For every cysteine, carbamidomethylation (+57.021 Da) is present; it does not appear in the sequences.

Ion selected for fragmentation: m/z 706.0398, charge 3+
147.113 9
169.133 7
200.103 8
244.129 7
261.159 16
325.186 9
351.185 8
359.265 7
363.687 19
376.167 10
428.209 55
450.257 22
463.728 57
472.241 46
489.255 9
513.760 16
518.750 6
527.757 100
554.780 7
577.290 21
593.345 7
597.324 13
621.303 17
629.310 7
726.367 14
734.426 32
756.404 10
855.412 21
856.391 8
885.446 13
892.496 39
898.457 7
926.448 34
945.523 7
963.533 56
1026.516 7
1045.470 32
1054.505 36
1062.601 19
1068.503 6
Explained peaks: b9++ 527.757; b8++ 463.728; y9 963.533; b7++ 428.209; y8 892.496; b9 1054.505; b8 926.448; y6 734.426; b4 450.257; b10++ 577.290; b7 855.412; b6++ 363.687; y10 1062.601; internal-FI 261.159; b6 726.367; b5 597.324; internal-PMF 376.167; internal-PMFI 489.255; y1 147.113; internal-AQ 200.103; b3 351.185; y9-H2O 945.523; a8 898.457; a9 1026.516; y3 359.265; b9-H2O++ 518.750
Best hit: RGHVFEEAQVAGTPMFIVK (99%)
Modifications: none; Elemental formula: C96H150N26O26S; Monoisotopic mass: 2115.0935 Da; Precursor mass error: +1.9 ppm; Bond coverage: 12 of 18; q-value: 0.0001; From protein: Tr-type G domain-containing protein (PSYICH_LOCUS7220, A0A9P0CXX5); Protein positions: 753-771; Taxon: Psylliodes chrysocephalus; Precursor neutral mass: 2115.098 Da

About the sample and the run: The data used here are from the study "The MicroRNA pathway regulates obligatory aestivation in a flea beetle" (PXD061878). In terms of species, the sample is from Psylliodes chrysocephalus. Experimental condition: material: whole body, adult females (pool of 4). The proteins had been digested by trypsin. Instrument: Q Exactive, HCD.